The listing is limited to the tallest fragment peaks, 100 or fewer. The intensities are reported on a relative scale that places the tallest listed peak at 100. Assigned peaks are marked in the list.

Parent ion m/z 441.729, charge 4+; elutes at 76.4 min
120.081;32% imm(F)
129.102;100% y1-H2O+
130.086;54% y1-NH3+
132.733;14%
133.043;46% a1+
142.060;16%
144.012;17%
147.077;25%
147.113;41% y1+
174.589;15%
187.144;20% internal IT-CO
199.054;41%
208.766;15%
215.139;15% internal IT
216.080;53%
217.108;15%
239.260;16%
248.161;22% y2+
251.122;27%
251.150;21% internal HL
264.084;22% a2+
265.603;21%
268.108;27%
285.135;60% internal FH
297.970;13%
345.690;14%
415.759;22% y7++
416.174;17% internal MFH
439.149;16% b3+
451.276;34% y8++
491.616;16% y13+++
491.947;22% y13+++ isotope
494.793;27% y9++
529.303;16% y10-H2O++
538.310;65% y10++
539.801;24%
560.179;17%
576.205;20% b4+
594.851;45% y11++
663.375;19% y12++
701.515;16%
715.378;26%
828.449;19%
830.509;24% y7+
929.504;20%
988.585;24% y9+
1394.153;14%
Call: C[+57.0215]MFHLSSAAERLITK
Certainty: 99%
Mods: carbamidomethylation on C1
Calculated monoisotopic mass: 1762.8858 Da
Cleavages seen: 9 of 14
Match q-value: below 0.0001
Organism: Trichoplusia ni
Stretches of unproven order: C1-M2, A9-I13

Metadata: Origin (species): Trichoplusia ni. Conditions of this sample: strain: High Five cells; material: purified recombinant human UBR4/KCMF1/CALM1 complex with copurified insect proteins; extract: HisTrap affinity and size-exclusion purification. Proteins were proteolysed with trypsin. Acquisition details: instrument Orbitrap Exploris 480, fragmentation HCD.